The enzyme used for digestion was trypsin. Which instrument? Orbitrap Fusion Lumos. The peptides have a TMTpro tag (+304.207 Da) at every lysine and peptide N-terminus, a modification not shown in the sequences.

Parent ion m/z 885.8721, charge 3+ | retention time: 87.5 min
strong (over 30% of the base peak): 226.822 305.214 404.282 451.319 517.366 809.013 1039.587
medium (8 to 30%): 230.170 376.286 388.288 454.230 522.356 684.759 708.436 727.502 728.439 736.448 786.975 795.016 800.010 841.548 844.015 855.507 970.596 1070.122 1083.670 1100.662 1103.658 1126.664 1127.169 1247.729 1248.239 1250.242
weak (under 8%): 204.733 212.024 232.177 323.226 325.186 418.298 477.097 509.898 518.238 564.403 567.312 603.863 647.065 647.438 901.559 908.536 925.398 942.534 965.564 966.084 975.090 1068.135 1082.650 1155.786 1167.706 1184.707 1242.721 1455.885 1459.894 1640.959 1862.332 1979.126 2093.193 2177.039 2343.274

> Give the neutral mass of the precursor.
2654.594 Da [(m/z − 1.00728) × 3].

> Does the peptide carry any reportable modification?
Modifications to report: none.

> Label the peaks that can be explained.
305.214 whole tag | 325.186 int. PLN | 376.286 a1 | 404.282 b1 | 451.319 y1 | 454.230 int. PLNE | 517.366 b2 | 518.238 int. PSFW | 522.356 y2 | 567.312 int. PLNEI | 647.438 int. ITK | 708.436 y3 | 727.502 b4 | 736.448 y7++ | 786.975 y8++ | 800.010 b9-H2O++ | 809.013 b9++ | 841.548 b5 | 855.507 y4 | 942.534 y5 | 966.084 b12-NH3++ | 970.596 b6 | 1039.587 y6 | 1070.122 y13++ | 1083.670 b7 | 1126.664 y14++ | 1127.169 y14++ isotope

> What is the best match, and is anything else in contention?
  VLPLNEITKPSFWAK 0.99

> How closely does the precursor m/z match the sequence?
Error -1.4 ppm vs. calculated m/z 885.8733.

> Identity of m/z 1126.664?
m/z 1126.664 corresponds to y14++, i.e. the last 14 residues (LPLNEITKPSFWAK), charge 2+.